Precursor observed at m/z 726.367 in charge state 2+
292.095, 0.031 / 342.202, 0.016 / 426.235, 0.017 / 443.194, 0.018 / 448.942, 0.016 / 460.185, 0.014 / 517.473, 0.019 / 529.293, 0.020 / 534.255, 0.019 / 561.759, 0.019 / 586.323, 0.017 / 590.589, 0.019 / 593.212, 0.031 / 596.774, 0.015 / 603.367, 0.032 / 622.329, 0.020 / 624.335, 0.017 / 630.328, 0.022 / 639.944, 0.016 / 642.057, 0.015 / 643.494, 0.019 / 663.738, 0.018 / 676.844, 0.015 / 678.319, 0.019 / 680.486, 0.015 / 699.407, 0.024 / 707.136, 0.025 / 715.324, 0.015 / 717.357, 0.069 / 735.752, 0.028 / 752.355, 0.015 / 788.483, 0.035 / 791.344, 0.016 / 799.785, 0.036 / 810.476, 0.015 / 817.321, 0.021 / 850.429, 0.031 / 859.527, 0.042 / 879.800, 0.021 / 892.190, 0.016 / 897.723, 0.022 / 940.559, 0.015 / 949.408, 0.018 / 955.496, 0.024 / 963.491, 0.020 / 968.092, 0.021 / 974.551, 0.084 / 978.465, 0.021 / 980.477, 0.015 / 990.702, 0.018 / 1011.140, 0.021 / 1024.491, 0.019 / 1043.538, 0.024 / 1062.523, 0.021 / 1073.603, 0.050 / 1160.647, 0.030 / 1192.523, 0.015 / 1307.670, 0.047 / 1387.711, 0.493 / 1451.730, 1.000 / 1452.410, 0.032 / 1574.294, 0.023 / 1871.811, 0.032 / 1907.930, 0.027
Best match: SGM[+15.9949]SVDAGKTIELK
Reliability: 0.99
PTMs: oxidation on M3
Formula: C60H106N16O23S
Monoisotopic mass: 1450.7337 Da
Backbone bonds with an ion: 8 of 13
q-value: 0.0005
Source protein: Microtubule-associated protein 2 (Map2, P15146)
Residues: 1065-1078
Species: Rattus norvegicus
Observed mass: 1450.719 Da
Order taken from the database: S1-G2, G8-K9, T10-E12, L13-K14
Ions assigned:
292.095, 0.031 <b3> / 342.202, 0.016 <unknown> / 426.235, 0.017 <unknown> / 443.194, 0.018 <unknown> / 448.942, 0.016 <unknown> / 460.185, 0.014 <b5-H2O> / 517.473, 0.019 <unknown> / 529.293, 0.020 <unknown> / 534.255, 0.019 <unknown> / 561.759, 0.019 <unknown> / 586.323, 0.017 <y5-NH3> / 590.589, 0.019 <unknown> / 593.212, 0.031 <b6> / 596.774, 0.015 <b12²⁺> / 603.367, 0.032 <y5> / 622.329, 0.020 <unknown> / 624.335, 0.017 <unknown> / 630.328, 0.022 <unknown> / 639.944, 0.016 <unknown> / 642.057, 0.015 <unknown> / 643.494, 0.019 <unknown> / 663.738, 0.018 <unknown> / 676.844, 0.015 <unknown> / 678.319, 0.019 <unknown> / 680.486, 0.015 <unknown> / 699.407, 0.024 <unknown> / 707.136, 0.025 <unknown> / 715.324, 0.015 <unknown> / 717.357, 0.069 <p-H2O²⁺> / 735.752, 0.028 <unknown> / 752.355, 0.015 <unknown> / 788.483, 0.035 <y7> / 791.344, 0.016 <unknown> / 799.785, 0.036 <unknown> / 810.476, 0.015 <unknown> / 817.321, 0.021 <unknown> / 850.429, 0.031 <unknown> / 859.527, 0.042 <y8> / 879.800, 0.021 <unknown> / 892.190, 0.016 <unknown> / 897.723, 0.022 <unknown> / 940.559, 0.015 <unknown> / 949.408, 0.018 <unknown> / 955.496, 0.024 <unknown> / 963.491, 0.020 <unknown> / 968.092, 0.021 <unknown> / 974.551, 0.084 <y9> / 978.465, 0.021 <unknown> / 980.477, 0.015 <unknown> / 990.702, 0.018 <unknown> / 1011.140, 0.021 <unknown> / 1024.491, 0.019 <unknown> / 1043.538, 0.024 <unknown> / 1062.523, 0.021 <unknown> / 1073.603, 0.050 <y10> / 1160.647, 0.030 <y11> / 1192.523, 0.015 <b12> / 1307.670, 0.047 <y12> / 1387.711, 0.493 <unknown> / 1451.730, 1.000 <p> / 1452.410, 0.032 <unknown> / 1574.294, 0.023 <unknown> / 1871.811, 0.032 <unknown> / 1907.930, 0.027 <unknown>

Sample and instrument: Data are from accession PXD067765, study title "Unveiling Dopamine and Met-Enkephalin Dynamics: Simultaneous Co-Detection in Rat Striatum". Material from Rattus norvegicus was analysed. The sample: material: striatal slice releasate; extract: C18 microbead capture. Note that the peptides were measured with no protease digestion. Data acquired on timsTOF Pro 2.